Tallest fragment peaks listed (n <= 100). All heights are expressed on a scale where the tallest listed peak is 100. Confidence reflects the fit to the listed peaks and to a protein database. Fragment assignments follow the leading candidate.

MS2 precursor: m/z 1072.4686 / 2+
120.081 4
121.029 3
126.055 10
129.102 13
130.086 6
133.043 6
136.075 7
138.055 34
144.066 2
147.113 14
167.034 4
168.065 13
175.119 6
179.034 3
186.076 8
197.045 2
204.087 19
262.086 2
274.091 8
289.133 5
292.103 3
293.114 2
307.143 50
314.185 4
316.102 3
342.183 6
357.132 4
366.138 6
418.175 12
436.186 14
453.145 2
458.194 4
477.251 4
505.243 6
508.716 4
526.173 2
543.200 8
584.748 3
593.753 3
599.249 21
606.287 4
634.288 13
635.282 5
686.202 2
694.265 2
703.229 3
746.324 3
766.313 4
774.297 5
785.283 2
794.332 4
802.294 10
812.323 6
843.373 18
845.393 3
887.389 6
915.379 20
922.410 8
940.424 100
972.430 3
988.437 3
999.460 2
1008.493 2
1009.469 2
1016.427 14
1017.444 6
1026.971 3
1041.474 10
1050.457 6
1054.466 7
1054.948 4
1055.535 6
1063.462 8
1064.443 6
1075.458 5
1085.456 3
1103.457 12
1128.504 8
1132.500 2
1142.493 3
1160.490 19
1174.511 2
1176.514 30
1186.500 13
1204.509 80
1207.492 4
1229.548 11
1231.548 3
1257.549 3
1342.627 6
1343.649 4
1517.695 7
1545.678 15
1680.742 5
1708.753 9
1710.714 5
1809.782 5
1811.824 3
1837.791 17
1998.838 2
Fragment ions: y1 +K = 147.113 | y2 +C(cam) = 307.143 | y3 +E = 436.186 | y4 +Y = 599.249 | y5 +F = 746.324 | y6 +P = 843.373 | y7 +P = 940.424 | y8 +T = 1041.474 | y9 +S = 1128.504 | y10 +T = 1229.548 | y11 +L = 1342.627 | b3 +C(pyrocam)GR = 357.132 | b5 +GE = 543.200 | b6 +C(cam) = 703.229 | b7 +V = 802.294 | b8 +L = 915.379 | b9 +T = 1016.427 | b9++ = 508.716 | b10 +S = 1103.457 | b11 +T = 1204.509 | b14 +PPF = 1545.678 | b15 +Y = 1708.753 | b16 +E = 1837.791 | y1-H2O = 129.102 | y1-NH3 = 130.086 | y2-H2O = 289.133 | y3-H2O = 418.175 | y7-H2O = 922.410 | b5-NH3 = 526.173 | b6-NH3 = 686.202 | b10-H2O = 1085.456 | b11-H2O = 1186.500 | b11-H2O++ = 593.753 | a7 = 774.297 | a8 = 887.389 | a9 = 988.437 | a10 = 1075.458 | a11 = 1176.514 | a14 = 1517.695 | a15 = 1680.742 | a16 = 1809.782 | precursor-H2O++ = 1063.462 | int(YE) = 293.114 | int(PPF) = 342.183 | int(YEC(cam)) = 453.145 | int(PPFY) = 505.243 | int(PPFYE) = 634.288 | Imm-F = 120.081 | Imm-C(cam) = 133.043 | Imm-Y = 136.075
Peptide call: C(pyrocam)GRGEC(cam)VLTSTPPFYEC(cam)K
Probability correct: 0.70
Also possible: none of these (confidence 0.30)
Measured neutral mass: 2142.923 Da

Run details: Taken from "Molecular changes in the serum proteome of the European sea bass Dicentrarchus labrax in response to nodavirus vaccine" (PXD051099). Origin (species): Dicentrarchus labrax. The sample: material: blood serum. The peptides result from digestion with trypsin. Mass spectrometer used: Orbitrap Exploris 480.